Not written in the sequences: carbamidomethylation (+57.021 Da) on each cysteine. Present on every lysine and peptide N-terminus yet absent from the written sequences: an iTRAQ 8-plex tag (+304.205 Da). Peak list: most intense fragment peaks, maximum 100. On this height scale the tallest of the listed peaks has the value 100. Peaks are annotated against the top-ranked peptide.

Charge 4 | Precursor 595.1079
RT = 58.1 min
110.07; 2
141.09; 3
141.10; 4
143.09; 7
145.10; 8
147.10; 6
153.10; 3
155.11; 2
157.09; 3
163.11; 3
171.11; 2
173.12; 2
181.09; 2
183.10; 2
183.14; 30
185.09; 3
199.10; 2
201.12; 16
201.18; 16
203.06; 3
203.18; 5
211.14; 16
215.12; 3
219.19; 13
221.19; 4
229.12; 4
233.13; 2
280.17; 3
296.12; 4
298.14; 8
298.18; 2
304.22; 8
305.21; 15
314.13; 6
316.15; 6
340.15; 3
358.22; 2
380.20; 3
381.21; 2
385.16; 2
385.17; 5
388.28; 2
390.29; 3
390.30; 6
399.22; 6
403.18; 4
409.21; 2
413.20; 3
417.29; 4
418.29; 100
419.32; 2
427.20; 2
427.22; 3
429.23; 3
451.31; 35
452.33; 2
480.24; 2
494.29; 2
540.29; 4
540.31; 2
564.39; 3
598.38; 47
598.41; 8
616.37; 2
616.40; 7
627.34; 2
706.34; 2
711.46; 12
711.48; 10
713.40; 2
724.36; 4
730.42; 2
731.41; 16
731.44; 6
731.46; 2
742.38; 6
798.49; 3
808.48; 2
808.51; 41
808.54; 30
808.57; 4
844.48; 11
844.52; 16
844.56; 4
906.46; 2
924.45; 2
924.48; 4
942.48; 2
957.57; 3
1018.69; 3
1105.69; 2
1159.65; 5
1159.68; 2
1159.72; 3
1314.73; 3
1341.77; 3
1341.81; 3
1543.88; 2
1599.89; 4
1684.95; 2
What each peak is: y1 at 451.31; y2 at 598.38; y3 at 711.48; y4 at 808.51; y7 at 1105.69; b1 at 418.29; b3 at 616.40; b4 at 731.41; b5 at 844.52; b8 at 1159.65; b10-H2O at 1341.77; a1 at 390.30; internal-PI at 211.14; internal-N[Deamidated]I at 229.12; internal-LSP-H2O at 280.17; internal-LSD-H2O at 298.14; internal-LSP at 298.18; internal-LSD at 316.15; internal-DLSP at 413.20
ID: LPTN[Deamidated]ILSDLSPIPLFK, 0.98
Molecular formula: C98[13C]14H185N23[15N]2O30
Calculated mass: 2376.4130 Da
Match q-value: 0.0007
Precursor neutral mass: 2376.402 Da
Residues the ladder does not order: P2-T3, L6-D8, S10-I12

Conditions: The specimen is from Arachis hypogaea. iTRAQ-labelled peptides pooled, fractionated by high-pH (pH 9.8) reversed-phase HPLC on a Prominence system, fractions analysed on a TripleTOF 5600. The sample: run type: fraction series; material: shell; extract: high-pH reversed-phase peptide fraction; itraq channels: mixed treatment conditions. Cleavage enzyme: trypsin. Spectra from TripleTOF 5600.